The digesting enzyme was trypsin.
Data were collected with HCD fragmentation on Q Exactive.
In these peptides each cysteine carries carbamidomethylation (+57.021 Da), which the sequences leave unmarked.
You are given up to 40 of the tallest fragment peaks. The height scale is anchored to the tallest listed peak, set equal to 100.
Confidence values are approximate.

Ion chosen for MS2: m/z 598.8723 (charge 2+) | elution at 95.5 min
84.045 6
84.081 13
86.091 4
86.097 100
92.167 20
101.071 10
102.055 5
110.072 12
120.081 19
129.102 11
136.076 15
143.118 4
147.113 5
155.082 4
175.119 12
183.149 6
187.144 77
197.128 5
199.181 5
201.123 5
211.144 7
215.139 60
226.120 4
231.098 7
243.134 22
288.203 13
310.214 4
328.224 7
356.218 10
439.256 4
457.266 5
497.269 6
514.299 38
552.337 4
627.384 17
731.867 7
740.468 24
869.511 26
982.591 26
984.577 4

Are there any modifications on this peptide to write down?
No, nothing to report.

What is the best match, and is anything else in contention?
TLLELIPELR [very strong]

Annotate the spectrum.
175.12 y1, 288.20 y2, 514.30 y4, 627.38 y5, 740.47 y6, 869.51 y7, 982.59 y8, 215.14 b2, 328.22 b3, 457.27 b4, 497.27 y4-NH3, 197.13 b2-H2O, 310.21 b3-H2O, 439.26 b4-H2O, 552.34 b5-H2O, 187.14 a2, 183.15 int. IP-CO, 211.14 int. IP, 243.13 int. LE, 356.22 int. LLE, 84.05 Imm-E-H2O, 86.10 Imm-L/I, 102.06 Imm-E